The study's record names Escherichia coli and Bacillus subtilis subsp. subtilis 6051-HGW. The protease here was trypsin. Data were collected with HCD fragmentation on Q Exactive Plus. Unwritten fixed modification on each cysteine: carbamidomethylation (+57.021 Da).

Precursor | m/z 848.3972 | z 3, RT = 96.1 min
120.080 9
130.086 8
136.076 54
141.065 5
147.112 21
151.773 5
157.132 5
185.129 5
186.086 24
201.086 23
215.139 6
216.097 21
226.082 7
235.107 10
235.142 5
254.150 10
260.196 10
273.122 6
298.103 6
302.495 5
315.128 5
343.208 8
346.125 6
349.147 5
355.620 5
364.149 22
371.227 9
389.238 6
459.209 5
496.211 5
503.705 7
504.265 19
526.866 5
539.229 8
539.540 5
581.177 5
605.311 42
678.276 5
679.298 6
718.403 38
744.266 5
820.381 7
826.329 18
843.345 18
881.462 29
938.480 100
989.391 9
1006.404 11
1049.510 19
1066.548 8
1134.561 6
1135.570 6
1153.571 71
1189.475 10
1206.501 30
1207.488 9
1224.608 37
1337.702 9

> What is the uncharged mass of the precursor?
It is 2542.170 Da, since (m/z − 1.00728) × 3 gives that value.

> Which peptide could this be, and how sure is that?
ANENGEEVYAELASQGYITDEIK (prob. 0.99)

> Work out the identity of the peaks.
y(1) = 147.112, y(2) = 260.196, y(3) = 389.238, y(4) = 504.265, y(5) = 605.311, y(6) = 718.403, y(7) = 881.462, y(8) = 938.480, y(9) = 1066.548, y(10) = 1153.571, y(11) = 1224.608, y(12) = 1337.702, b(2) = 186.086, b(3) = 315.128, b(7) = 744.266, b(8) = 843.345, b(9) = 1006.404, b(11) = 1206.501, y(1)-NH3 = 130.086, y(3)-H2O = 371.227, y(9)-NH3 = 1049.510, y(10)-H2O = 1135.570, b(3)-NH3 = 298.103, b(8)-NH3 = 826.329, b(9)-NH3 = 989.391, b(11)-NH3 = 1189.475, int LA-CO = 157.132, int LA = 185.129, int AE = 201.086, int IT = 215.139, int SQ = 216.097, int YA = 235.107, int TDE = 346.125, int QGY = 349.147, int YAE = 364.149, int ITDE = 459.209, Y immonium = 136.076

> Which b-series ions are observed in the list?
b2, b3, b7, b8, b9 and b11.

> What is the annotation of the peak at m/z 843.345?
At m/z 843.345 the ion is b(8), which denotes the first 8 residues (ANENGEEV), charge 1+.